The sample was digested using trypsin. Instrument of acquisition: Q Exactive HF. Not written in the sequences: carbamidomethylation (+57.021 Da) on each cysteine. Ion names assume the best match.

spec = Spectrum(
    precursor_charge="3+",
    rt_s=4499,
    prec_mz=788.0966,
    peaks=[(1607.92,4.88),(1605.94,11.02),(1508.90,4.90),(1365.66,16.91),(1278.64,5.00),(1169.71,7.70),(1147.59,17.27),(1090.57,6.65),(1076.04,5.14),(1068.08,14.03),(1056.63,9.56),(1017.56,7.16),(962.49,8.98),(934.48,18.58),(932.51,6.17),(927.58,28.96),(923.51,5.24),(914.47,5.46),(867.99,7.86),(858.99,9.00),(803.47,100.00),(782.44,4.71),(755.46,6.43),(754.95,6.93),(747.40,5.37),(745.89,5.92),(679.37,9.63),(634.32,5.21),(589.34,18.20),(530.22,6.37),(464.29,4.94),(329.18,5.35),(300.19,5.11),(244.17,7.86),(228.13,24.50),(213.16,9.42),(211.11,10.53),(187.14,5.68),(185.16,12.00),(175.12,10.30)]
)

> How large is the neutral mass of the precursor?
Taking the proton mass 1.00728 off the m/z and then multiplying by 3 gives 2361.268 Da.

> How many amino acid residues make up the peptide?
A total of 21 residues.

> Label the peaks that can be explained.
{"y1": 175.12, "y5": 589.34, "y8": 927.58, "y8^2": 464.29, "y9": 1056.63, "y10": 1169.71, "y13^2": 754.95, "y14": 1605.94, "y14^2": 803.47, "y15^2": 867.99, "y18^2": 1017.56, "y19^2": 1068.08, "b2": 228.13, "b3": 329.18, "y15-H2O^2": 858.99, "y16-NH3^2": 923.51, "b2-NH3": 211.11, "int(PPEILE)": 679.37}

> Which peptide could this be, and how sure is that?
{"VQTGNQEPPEILEPLKPFAVR": 0.99}

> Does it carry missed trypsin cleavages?
Missed cleavages: none.

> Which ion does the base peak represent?
m/z 803.47 is due to y14^2, that is, the last 14 residues (PPEILEPLKPFAVR), charge 2+.